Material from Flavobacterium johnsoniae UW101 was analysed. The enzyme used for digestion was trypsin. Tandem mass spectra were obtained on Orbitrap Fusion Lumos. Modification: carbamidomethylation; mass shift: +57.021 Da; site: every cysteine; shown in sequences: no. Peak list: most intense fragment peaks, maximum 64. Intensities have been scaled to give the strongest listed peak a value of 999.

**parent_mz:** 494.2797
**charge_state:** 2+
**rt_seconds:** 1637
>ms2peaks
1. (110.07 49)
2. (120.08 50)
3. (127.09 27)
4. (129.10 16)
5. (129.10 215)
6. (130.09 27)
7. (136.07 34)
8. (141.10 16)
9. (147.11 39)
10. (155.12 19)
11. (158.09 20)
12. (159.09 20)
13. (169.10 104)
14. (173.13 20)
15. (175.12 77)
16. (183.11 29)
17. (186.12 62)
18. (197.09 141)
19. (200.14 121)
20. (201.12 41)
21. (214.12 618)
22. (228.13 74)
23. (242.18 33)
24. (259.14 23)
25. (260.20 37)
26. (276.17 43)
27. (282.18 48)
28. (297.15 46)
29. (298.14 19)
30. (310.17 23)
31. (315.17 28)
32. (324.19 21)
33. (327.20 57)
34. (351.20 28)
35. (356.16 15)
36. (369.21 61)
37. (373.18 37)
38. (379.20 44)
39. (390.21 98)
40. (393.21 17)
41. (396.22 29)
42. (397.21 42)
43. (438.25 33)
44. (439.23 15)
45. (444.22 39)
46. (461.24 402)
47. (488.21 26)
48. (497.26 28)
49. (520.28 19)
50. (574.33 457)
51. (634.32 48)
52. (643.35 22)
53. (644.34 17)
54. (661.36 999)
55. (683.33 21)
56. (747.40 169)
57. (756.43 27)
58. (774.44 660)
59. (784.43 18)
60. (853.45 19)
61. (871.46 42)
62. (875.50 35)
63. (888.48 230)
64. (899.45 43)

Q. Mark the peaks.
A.
y(1): 175.12
y(2): 276.17
y(3): 390.21
y(4): 461.24
y(5): 574.33
y(6): 661.36
y(7): 774.44
y(8): 888.48
b(2): 214.12
b(3): 327.20
y(1)-NH3: 158.09
y(2)-NH3: 259.14
y(3)-NH3: 373.18
y(4)-NH3: 444.22
y(6)-H2O: 643.35
y(7)-H2O: 756.43
y(8)-NH3: 871.46
b(2)-NH3: 197.09
b(3)-NH3: 310.17
b(4)-H2O: 396.22
b(4)-NH3: 397.21
a(2): 186.12
internal LS-CO: 173.13
internal LS-H2O: 183.11
internal NL-CO: 200.14
internal LS: 201.12
internal NL: 228.13
internal NLS-H2O: 297.15
internal NLS: 315.17

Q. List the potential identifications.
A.
* VNLSLANTR, confident
Another precursor seems to contribute: LKLNMEIK (2+), giving y(1) 147.11, b(2) 242.18, y(2) 260.20, y(4) 520.28, y(5) 634.32, y(6) 747.40, y(7) 875.50